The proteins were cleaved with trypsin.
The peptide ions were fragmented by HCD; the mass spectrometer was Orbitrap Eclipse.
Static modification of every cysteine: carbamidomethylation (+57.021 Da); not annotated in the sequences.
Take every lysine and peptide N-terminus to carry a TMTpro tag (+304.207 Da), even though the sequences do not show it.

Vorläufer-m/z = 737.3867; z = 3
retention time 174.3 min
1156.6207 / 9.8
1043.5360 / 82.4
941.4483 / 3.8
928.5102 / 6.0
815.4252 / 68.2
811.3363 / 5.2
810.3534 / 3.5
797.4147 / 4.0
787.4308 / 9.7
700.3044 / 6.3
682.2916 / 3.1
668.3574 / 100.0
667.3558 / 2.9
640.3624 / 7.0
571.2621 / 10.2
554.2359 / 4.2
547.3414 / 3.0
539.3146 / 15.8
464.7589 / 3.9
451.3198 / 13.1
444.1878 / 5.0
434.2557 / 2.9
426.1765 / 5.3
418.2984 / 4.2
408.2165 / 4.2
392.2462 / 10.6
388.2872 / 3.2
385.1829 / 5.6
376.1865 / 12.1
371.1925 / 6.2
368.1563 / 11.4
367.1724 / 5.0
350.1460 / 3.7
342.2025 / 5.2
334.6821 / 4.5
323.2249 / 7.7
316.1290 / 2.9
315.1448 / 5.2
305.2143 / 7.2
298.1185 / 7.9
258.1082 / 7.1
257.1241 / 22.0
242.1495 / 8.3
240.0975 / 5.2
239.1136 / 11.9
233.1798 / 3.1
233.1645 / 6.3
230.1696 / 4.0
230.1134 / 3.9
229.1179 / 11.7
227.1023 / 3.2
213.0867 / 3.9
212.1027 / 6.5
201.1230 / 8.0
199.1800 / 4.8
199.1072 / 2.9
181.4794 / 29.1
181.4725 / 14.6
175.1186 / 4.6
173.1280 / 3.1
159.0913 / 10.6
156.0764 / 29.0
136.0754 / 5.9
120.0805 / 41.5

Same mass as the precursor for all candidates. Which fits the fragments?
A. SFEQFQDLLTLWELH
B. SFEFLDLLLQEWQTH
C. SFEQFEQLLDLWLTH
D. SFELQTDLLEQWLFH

SFEFLDLLLQEWQTH, labeled B. For the b and y ions, the match counts are 4 for A, 13 for B, 5 for C and 4 for D.

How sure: 99%
Fragment annotation: 156.0764 = y1 | 257.1241 = y2 | 385.1829 = y3 | 571.2621 = y4 | 700.3044 = y5 | 941.4483 = y7 | 392.2462 = b1 | 539.3146 = b2 | 668.3574 = b3 | 815.4252 = b4 | 928.5102 = b5 | 1043.5360 = b6 | 1156.6207 = b7 | 239.1136 = y2-H2O | 367.1724 = y3-H2O | 368.1563 = y3-NH3 | 554.2359 = y4-NH3 | 682.2916 = y5-H2O | 810.3534 = y6-H2O | 811.3363 = y6-NH3 | 797.4147 = b4-H2O | 640.3624 = a3 | 787.4308 = a4 | 201.1230 = internal LD-CO | 212.1027 = internal QT-H2O | 229.1179 = internal LD | 230.1134 = internal QT | 240.0975 = internal QE-H2O | 242.1495 = internal LQ | 258.1082 = internal QE | 298.1185 = internal EW-H2O | 315.1448 = internal WQ | 316.1290 = internal EW | 342.2025 = internal LDL | 371.1925 = internal LQE | 376.1865 = internal FLD | 426.1765 = internal QEW-H2O | 444.1878 = internal QEW | 120.0805 = imm. F | 159.0913 = imm. W | 305.2143 = intact tag